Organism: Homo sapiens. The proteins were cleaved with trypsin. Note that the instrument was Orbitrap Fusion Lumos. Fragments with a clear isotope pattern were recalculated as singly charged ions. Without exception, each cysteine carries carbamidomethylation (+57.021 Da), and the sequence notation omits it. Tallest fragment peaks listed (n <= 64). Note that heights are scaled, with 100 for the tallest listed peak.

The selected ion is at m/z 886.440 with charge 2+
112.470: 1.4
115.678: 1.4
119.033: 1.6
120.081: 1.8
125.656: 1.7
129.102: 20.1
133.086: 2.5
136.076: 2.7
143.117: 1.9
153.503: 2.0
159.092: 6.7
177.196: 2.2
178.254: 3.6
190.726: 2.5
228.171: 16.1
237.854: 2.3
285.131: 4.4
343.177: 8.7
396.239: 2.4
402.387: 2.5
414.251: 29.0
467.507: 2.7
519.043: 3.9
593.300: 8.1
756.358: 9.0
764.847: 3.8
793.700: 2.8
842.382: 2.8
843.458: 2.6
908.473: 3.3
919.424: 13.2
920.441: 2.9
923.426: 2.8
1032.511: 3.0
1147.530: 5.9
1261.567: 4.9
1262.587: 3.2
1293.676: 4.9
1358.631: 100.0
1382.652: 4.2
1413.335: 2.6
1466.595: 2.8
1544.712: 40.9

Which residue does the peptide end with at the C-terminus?
It is lysine (K).

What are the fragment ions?
  593.300 y5
  756.358 y6 +Y
  919.424 y7 +Y
  1032.511 y8 +I
  1147.530 y9 +D
  1261.567 y10 +N
  1358.631 y11 +P
  1544.712 y12 +W
  228.171 b2 +VK
  414.251 b3 +W
  129.102 y1-H2O
  396.239 b3-H2O
  136.076 imm. Y
  159.092 imm. W

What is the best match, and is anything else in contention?
VKWPNDIYYSDLMK
P(correct): 0.99

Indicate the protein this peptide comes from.
Biotin--protein ligase (HLCS, P50747), residues 566 to 579.

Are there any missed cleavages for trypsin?
Cleavage did not occur after K2; the total is 1.

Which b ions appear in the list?
b2 and b3.

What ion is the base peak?
At m/z 1358.631 the ion is y11, which denotes the last 11 residues (PNDIYYSDLMK), charge 1+.